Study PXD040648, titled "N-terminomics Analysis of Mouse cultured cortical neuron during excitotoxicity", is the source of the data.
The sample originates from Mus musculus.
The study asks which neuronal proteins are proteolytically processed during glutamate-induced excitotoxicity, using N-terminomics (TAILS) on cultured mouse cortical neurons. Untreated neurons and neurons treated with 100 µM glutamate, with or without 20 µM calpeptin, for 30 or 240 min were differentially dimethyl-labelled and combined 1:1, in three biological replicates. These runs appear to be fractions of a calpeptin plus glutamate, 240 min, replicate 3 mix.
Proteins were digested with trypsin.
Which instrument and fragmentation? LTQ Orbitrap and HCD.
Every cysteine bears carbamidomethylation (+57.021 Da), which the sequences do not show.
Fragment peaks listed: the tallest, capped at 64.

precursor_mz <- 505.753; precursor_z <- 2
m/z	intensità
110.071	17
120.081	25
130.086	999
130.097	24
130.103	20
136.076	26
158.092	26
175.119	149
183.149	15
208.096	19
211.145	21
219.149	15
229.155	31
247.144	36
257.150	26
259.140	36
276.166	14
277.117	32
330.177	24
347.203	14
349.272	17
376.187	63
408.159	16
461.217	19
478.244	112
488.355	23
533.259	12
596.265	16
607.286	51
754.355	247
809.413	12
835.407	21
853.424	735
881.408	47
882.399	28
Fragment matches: [(175.119, "y(1)+"), (276.166, "y(2)+"), (347.203, "y(3)+"), (478.244, "y(4)+"), (607.286, "y(5)+"), (754.355, "y(6)+"), (853.424, "y(7)+"), (257.150, "b(2)+"), (533.259, "b(4)+"), (158.092, "y(1)-NH3+"), (259.140, "y(2)-NH3+"), (330.177, "y(3)-NH3+"), (461.217, "y(4)-NH3+"), (835.407, "y(7)-H2O+"), (130.086, "a(1)+"), (229.155, "a(2)+"), (219.149, "int(VF-CO)"), (247.144, "int(VF)"), (277.117, "int(FE)"), (376.187, "int(VFE)"), (408.159, "int(FEM)"), (120.081, "immonium F")]
Sequences that fit: {"[Dimethyl]-EVFEMATR": 0.90}
Molecular formula: C44H71N11O14S
Order taken from the database: none